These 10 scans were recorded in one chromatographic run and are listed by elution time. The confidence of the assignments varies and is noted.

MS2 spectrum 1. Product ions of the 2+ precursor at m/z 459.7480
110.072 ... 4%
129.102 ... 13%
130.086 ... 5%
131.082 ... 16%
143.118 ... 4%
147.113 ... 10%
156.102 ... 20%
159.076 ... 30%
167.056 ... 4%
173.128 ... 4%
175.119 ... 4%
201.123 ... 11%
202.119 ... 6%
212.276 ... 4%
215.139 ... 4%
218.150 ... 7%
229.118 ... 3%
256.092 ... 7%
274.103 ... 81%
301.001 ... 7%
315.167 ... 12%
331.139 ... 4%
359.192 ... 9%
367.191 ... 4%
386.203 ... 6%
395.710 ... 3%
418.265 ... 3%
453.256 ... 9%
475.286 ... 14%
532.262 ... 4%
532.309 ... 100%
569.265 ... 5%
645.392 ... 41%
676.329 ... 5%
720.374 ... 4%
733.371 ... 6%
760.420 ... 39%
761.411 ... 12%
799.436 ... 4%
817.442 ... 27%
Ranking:
  TGDLGGK[Lactyl]AK	90%
Mods: lactylation on K7 | Bonds covered: 8 of 8 | Neutral mass: 917.481 Da | Order not fixed by the main ion series: none
Fragment assignments: 147.113: y1 | 218.150: y2 | 418.265: y3 | 475.286: y4 | 532.309: y5 | 645.392: y6 | 760.420: y7 | 817.442: y8 | 159.076: b2 | 274.103: b3 | 129.102: y1-H2O | 130.086: y1-NH3 | 201.123: y2-NH3 | 799.436: y8-H2O | 256.092: b3-H2O | 131.082: a2 | 229.118: internal DL | 315.167: internal GGK[Lactyl] | 386.203: internal GGK[Lactyl]A

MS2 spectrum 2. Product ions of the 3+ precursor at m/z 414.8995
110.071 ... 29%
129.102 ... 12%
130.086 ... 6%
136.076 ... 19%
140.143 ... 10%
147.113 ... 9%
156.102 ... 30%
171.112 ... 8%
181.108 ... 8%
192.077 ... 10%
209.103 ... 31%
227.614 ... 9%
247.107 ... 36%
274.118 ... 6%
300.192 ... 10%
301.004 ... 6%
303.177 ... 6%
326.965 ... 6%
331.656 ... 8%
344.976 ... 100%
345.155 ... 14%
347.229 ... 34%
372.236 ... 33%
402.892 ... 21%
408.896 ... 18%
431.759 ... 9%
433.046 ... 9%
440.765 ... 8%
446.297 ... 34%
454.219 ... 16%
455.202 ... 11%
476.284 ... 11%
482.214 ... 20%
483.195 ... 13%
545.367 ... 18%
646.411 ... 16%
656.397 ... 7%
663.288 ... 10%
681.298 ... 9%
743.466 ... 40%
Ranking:
  QYAHPTVVK[Lactyl]K	90%
Mods: lactylation on K9 | Bonds covered: 8 of 9 | Neutral mass: 1241.677 Da | Order not fixed by the main ion series: Q1-Y2
Fragment assignments: 147.113: y1 | 347.229: y2 | 446.297: y3 | 545.367: y4 | 646.411: y5 | 743.466: y6 | 372.236: y6 2+ | 440.765: y7 2+ | 476.284: y8 2+ | 129.102: y1-H2O | 130.086: y1-NH3 | 431.759: y7-H2O 2+ | 274.118: b2-H2O | 345.155: b3-H2O | 482.214: b4-H2O | 483.195: b4-NH3 | 681.298: b6-NH3 | 408.896: precursor-H2O 3+ | 181.108: internal AH-CO | 209.103: internal AH | 300.192: internal VK[Lactyl] | 110.071: imm. H | 136.076: imm. Y

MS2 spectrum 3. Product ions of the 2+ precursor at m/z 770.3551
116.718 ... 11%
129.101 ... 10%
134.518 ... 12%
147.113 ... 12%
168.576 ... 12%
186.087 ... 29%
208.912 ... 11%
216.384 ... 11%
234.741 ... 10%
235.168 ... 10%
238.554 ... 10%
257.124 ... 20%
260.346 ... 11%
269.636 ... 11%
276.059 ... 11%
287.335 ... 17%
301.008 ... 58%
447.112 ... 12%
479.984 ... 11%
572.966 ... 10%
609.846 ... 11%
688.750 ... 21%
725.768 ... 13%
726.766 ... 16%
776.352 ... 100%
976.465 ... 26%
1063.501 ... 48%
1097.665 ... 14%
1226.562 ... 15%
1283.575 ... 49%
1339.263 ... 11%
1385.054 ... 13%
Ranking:
  NAAGYSK[Lactyl]PSQSSDR	40%
Neutral mass: 1538.696 Da
Fragment assignments: 776.352: y7 | 976.465: y8 | 1063.501: y9 | 1226.562: y10 | 1283.575: y11 | 186.087: b2 | 257.124: b3

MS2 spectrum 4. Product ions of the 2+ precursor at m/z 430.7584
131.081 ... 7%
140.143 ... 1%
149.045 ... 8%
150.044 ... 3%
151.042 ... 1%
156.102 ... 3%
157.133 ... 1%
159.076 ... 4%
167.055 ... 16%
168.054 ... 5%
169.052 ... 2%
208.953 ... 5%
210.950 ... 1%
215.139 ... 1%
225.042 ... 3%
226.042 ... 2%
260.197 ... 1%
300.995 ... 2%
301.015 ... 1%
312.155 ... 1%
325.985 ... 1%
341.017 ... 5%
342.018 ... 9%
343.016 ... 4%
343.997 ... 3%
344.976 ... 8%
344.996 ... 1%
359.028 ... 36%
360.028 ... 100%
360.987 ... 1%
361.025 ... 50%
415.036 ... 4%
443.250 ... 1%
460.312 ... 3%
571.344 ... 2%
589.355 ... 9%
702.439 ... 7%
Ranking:
  SAIEK[Lactyl]LK	40%
Neutral mass: 859.502 Da
Fragment assignments: 260.197: y2 | 460.312: y3 | 589.355: y4 | 702.439: y5 | 159.076: b2 | 571.344: y4-H2O | 131.081: a2

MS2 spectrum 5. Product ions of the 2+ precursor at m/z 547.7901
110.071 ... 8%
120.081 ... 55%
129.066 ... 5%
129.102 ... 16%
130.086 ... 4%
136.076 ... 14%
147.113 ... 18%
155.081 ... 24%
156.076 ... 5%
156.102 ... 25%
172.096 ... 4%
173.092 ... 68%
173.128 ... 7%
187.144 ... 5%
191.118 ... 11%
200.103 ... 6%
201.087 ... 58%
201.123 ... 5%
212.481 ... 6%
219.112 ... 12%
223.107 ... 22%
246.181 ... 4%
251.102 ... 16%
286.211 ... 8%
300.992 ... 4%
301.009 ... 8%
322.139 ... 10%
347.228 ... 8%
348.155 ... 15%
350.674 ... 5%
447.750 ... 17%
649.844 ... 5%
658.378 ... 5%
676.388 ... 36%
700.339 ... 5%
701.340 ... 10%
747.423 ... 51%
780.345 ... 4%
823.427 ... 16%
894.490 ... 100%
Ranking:
  AEFAEK[Lactyl]TVK	90%
Mods: lactylation on K6 | Bonds covered: 6 of 8 | Neutral mass: 1093.566 Da | Order not fixed by the main ion series: A1-E2, E5-K6
Fragment assignments: 147.113: y1 | 246.181: y2 | 347.228: y3 | 676.388: y5 | 747.423: y6 | 894.490: y7 | 447.750: y7 2+ | 201.087: b2 | 348.155: b3 | 129.102: y1-H2O | 130.086: y1-NH3 | 658.378: y5-H2O | 173.092: a2 | 173.128: internal TV-CO | 191.118: internal FA-CO | 201.123: internal TV | 219.112: internal FA | 120.081: imm. F

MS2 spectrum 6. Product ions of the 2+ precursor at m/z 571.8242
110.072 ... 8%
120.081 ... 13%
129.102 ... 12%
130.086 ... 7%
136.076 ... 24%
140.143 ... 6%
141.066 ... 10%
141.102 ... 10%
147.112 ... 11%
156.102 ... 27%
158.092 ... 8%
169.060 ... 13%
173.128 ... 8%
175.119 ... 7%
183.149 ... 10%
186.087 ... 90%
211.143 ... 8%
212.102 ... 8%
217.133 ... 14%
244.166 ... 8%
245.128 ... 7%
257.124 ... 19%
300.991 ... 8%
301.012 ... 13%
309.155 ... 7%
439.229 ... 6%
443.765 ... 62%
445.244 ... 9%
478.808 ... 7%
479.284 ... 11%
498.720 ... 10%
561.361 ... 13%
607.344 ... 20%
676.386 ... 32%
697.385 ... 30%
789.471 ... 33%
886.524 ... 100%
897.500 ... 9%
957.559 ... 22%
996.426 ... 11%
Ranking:
  ANAPLDTK[Lactyl]LK	85%
Mods: lactylation on K8 | Bonds covered: 6 of 9 | Neutral mass: 1141.634 Da | Order not fixed by the main ion series: A1-N2, T7-L9
Fragment assignments: 147.112: y1 | 561.361: y4 | 676.386: y5 | 789.471: y6 | 886.524: y7 | 443.765: y7 2+ | 957.559: y8 | 479.284: y8 2+ | 186.087: b2 | 257.124: b3 | 129.102: y1-H2O | 130.086: y1-NH3 | 169.060: b2-NH3 | 158.092: a2 | 183.149: internal PL-CO | 211.143: internal PL

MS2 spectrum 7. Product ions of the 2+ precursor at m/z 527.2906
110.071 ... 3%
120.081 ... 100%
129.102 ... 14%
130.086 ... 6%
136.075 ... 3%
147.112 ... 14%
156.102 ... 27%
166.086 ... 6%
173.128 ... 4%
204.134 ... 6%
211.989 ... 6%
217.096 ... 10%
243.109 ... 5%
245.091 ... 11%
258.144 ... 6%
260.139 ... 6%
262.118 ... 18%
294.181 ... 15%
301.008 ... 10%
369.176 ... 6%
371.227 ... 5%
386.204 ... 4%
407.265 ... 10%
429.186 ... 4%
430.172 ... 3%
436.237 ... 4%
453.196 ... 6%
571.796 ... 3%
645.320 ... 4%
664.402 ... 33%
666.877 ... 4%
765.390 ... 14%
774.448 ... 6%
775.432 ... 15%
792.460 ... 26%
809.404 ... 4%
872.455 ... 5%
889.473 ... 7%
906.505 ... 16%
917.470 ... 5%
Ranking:
  FNQGK[Lactyl]IFK	90%
Mods: lactylation on K5 | Bonds covered: 6 of 7 | Neutral mass: 1052.567 Da | Order not fixed by the main ion series: G4-K5
Fragment assignments: 147.112: y1 | 294.181: y2 | 407.265: y3 | 664.402: y5 | 792.460: y6 | 906.505: y7 | 262.118: b2 | 129.102: y1-H2O | 130.086: y1-NH3 | 775.432: y6-NH3 | 245.091: b2-NH3 | 429.186: b4-H2O | 430.172: b4-NH3 | 243.109: internal NQ | 258.144: internal GK[Lactyl] | 371.227: internal GK[Lactyl]I | 386.204: internal QGK[Lactyl] | 120.081: imm. F

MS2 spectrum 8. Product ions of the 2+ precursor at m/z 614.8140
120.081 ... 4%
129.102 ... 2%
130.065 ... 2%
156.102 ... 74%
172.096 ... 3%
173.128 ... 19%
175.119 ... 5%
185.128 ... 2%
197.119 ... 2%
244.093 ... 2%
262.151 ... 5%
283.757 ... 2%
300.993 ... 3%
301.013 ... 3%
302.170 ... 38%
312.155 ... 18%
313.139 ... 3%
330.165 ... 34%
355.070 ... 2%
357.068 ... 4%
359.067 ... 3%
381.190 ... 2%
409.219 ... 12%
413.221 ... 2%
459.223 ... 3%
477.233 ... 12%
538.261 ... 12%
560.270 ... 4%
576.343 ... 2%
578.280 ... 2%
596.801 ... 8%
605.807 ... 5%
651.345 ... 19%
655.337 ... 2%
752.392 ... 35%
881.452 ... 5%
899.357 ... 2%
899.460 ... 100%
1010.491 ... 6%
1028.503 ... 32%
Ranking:
  K[Lactyl]EFTLEFSR	90%
Mods: lactylation on K1 | Bonds covered: 8 of 8 | Neutral mass: 1227.613 Da | Order not fixed by the main ion series: none
Fragment assignments: 175.119: y1 | 262.151: y2 | 409.219: y3 | 538.261: y4 | 651.345: y5 | 752.392: y6 | 899.460: y7 | 1028.503: y8 | 330.165: b2 | 477.233: b3 | 578.280: b4 | 881.452: y7-H2O | 1010.491: y8-H2O | 312.155: b2-H2O | 313.139: b2-NH3 | 459.223: b3-H2O | 560.270: b4-H2O | 173.128: a1 | 302.170: a2 | 605.807: precursor-H2O 2+ | 120.081: imm. F

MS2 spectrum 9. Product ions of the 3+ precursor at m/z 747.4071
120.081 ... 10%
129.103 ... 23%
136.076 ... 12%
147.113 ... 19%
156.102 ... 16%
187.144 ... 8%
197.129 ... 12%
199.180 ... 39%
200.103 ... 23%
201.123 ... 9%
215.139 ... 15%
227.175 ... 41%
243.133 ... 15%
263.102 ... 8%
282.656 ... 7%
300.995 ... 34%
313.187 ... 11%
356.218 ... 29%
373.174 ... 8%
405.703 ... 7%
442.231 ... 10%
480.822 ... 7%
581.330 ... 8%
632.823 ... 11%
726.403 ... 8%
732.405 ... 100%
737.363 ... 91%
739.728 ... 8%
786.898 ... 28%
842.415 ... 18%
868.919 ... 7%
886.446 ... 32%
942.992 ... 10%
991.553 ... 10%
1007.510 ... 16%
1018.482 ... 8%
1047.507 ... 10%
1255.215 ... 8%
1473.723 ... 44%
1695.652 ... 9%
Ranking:
  LLEIAQVPK[Lactyl]EHVDDFTSVK	40%
Neutral mass: 2239.199 Da
Fragment assignments: 147.113: y1 | 581.330: y5 | 1047.507: y9 | 1473.723: y12 | 737.363: y12 2+ | 786.898: y13 2+ | 886.446: y15 2+ | 942.992: y16 2+ | 1007.510: y17 2+ | 227.175: b2 | 356.218: b3 | 129.103: y1-H2O | 282.656: y5-NH3 2+ | 842.415: y14-NH3 2+ | 199.180: a2 | 197.129: internal VP | 200.103: internal AQ | 215.139: internal LE-CO | 243.133: internal LE | 263.102: internal DF | 313.187: internal IAQ | 442.231: internal EIAQ | 120.081: imm. F

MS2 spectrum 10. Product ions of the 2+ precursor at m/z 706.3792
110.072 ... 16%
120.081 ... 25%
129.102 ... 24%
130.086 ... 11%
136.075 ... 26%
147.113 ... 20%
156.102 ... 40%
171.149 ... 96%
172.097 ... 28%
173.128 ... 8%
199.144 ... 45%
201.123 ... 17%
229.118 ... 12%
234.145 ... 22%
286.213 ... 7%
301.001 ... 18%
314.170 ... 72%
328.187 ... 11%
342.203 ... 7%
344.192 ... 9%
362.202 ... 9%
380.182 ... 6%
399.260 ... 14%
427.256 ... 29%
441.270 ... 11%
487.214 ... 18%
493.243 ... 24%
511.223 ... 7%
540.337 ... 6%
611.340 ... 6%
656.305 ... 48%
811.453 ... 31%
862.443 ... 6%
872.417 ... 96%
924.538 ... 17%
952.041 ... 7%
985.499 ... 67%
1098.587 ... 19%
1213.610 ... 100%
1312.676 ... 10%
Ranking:
  VVDLIK[Lactyl]YM[Oxidation]QSK	90%
Mods: lactylation on K6 and oxidation on M8 | Bonds covered: 8 of 10 | Neutral mass: 1410.744 Da | Order not fixed by the main ion series: K6-M8
Fragment assignments: 147.113: y1 | 234.145: y2 | 362.202: y3 | 872.417: y6 | 985.499: y7 | 1098.587: y8 | 1213.610: y9 | 1312.676: y10 | 199.144: b2 | 314.170: b3 | 427.256: b4 | 540.337: b5 | 129.102: y1-H2O | 130.086: y1-NH3 | 344.192: y3-H2O | 171.149: a2 | 399.260: a4 | 201.123: internal DL-CO | 229.118: internal DL | 328.187: internal VDL | 342.203: internal DLI | 441.270: internal VDLI | 511.223: internal K[Lactyl]YM[Oxidation] | 136.075: imm. Y

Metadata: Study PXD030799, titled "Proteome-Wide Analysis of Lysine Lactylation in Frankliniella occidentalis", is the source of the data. Species: Frankliniella sp. BIOUG14947-G11. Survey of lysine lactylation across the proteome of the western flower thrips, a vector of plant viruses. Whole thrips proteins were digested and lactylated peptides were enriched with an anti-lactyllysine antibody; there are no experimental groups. Whole thrips ground in liquid nitrogen, urea lysis, TCA precipitation, trypsin digestion, anti-L-lactyllysine antibody immunoaffinity enrichment; nanoLC reversed-phase C18, 60 min gradient, Orbitrap data-dependent MS/MS (HCD). The sample: material: whole insect; extract: anti-lactyllysine immunoaffinity enrichment. The proteins were cleaved with trypsin. Measured on Q Exactive HF (HCD).